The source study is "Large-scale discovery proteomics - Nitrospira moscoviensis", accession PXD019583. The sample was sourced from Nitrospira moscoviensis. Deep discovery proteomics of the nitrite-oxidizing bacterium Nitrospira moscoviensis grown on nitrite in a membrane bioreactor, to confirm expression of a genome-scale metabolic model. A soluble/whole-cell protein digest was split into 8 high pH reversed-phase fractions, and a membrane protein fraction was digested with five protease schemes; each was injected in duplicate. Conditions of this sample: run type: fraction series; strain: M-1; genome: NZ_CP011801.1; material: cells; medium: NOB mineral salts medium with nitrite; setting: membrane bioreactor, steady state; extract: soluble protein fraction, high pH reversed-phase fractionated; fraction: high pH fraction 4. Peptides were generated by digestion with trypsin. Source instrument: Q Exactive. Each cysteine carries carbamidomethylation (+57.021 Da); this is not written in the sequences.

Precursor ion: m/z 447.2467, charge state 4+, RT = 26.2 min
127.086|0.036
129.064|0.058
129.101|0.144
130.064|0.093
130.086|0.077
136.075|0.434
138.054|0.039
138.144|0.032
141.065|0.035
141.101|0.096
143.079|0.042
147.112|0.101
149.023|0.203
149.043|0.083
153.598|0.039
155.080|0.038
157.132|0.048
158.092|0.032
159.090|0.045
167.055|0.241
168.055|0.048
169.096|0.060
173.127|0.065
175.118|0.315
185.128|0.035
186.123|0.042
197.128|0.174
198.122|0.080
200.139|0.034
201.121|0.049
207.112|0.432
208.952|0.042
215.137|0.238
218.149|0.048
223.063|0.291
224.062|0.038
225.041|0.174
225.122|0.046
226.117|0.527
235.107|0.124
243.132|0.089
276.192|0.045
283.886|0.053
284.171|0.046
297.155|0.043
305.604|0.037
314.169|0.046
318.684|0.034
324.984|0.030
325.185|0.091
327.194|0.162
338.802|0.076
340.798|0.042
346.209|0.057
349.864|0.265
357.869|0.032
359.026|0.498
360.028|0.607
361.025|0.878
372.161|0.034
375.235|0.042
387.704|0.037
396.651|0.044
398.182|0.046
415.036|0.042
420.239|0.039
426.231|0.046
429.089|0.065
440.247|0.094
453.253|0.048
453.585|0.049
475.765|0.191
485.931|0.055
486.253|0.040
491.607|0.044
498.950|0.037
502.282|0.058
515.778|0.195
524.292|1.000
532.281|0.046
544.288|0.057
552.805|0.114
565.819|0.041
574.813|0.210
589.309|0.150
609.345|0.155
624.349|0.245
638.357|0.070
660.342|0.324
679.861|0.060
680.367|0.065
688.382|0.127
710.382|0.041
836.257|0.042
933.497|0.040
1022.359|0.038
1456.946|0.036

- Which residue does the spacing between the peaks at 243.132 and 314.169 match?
  A gap of 71.037 fits alanine (A), residue mass 71.037.

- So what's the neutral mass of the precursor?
  It comes to 1784.958 Da, via (m/z − 1.00728) × 4.

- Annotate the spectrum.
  [(175.118, "y1 +R"), (375.235, "y3 +TV"), (609.345, "y5 +PH"), (440.247, "y7^2 +NR"), (475.765, "y8^2 +A"), (524.292, "y9^2 +P"), (349.864, "y9^3"), (574.813, "y10^2 +T"), (624.349, "y11^2 +V"), (688.382, "y12^2 +Q"), (491.607, "y13^3 +P"), (243.132, "b2 +EL"), (314.169, "b3 +A"), (638.357, "b6 +PQV"), (589.309, "b11^2"), (158.092, "y1-NH3"), (933.497, "y8-NH3"), (515.778, "y9-NH3^2"), (565.819, "y10-H2O^2"), (679.861, "y12-NH3^2"), (225.122, "b2-H2O"), (215.137, "a2"), (297.155, "internal-APQ"), (325.185, "internal-PQV"), (426.231, "internal-PQVT"), (680.367, "y12-NH3^2 13C")]

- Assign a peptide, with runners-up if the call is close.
  #1 ELAPQVTPANRPHTVR (0.99)

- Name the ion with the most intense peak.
  m/z 524.292 represents y9^2, namely the last 9 residues (PANRPHTVR), charge 2+.

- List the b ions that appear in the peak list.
  b2, b3, b6 and b11.

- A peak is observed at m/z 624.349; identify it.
  The m/z 624.349 peak is y11^2, meaning the last 11 residues (VTPANRPHTVR), charge 2+.